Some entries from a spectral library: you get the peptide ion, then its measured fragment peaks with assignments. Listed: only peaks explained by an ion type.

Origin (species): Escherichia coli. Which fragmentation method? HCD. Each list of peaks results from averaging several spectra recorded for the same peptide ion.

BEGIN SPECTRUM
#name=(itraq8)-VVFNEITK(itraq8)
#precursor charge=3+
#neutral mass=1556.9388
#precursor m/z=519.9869
[102.056:335] (immonium E)
[305.211:487] (whole tag)
[404.280:1000] (b(1)+)
[451.317:908] (y(1)+)
[503.349:742] (b(2)+)
[552.365:804] (y(2)+)
[650.419:239] (b(3)+)
[764.461:278] (b(4)+)
[893.504:248] (b(5)+)
END SPECTRUM
Posterior probability: 0.99

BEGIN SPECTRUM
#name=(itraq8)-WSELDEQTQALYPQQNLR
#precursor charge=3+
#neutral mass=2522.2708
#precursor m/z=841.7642
[101.072:274] (immonium Q)
[102.055:180] (immonium E)
[136.076:319] (immonium Y)
[175.120:225] (y(1)+)
[212.104:139] (int(QT-H2O))
[226.120:126] (int(PQ))
[230.115:184] (int(QT))
[245.078:118] (int(DE))
[305.211:185] (whole tag)
[378.214:172] (y(6)++)
[491.291:302] (b(1)+)
[530.307:87] (y(4)+)
[707.367:241] (b(3)+)
[738.389:94] (y(6)-NH3+)
[755.420:1000] (y(6)+)
[820.452:209] (b(4)+)
[918.483:467] (y(7)+)
[935.481:306] (b(5)+)
[1031.567:242] (y(8)+)
[1064.522:214] (b(6)+)
[1102.605:203] (y(9)+)
[1192.586:158] (b(7)+)
END SPECTRUM
Posterior probability: 0.99

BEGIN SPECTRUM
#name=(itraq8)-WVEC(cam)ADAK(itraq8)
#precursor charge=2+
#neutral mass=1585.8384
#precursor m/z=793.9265
[305.212:835] (whole tag)
[451.319:899] (y(1)+)
[463.299:485] (a(1)+)
[522.357:1000] (y(2)+)
[590.362:507] (b(2)+)
[719.406:431] (b(3)+)
[997.498:318] (y(6)+)
[1065.498:445] (b(6)+)
[1096.563:382] (y(7)+)
END SPECTRUM
Posterior probability: 0.99

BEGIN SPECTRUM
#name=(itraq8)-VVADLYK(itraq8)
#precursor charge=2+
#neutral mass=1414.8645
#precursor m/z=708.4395
[136.076:279] (immonium Y)
[305.210:453] (whole tag)
[376.287:173] (a(1)+)
[404.280:1000] (b(1)+)
[448.752:129] (y(5)-NH3++)
[451.317:543] (y(1)+)
[503.349:340] (b(2)+)
[574.387:129] (b(3)+)
[614.383:158] (y(2)+)
[689.414:536] (b(4)+)
[727.467:163] (y(3)+)
[802.499:167] (b(5)+)
[913.527:165] (y(5)+)
[1012.601:205] (y(6)+)
END SPECTRUM
Posterior probability: 0.99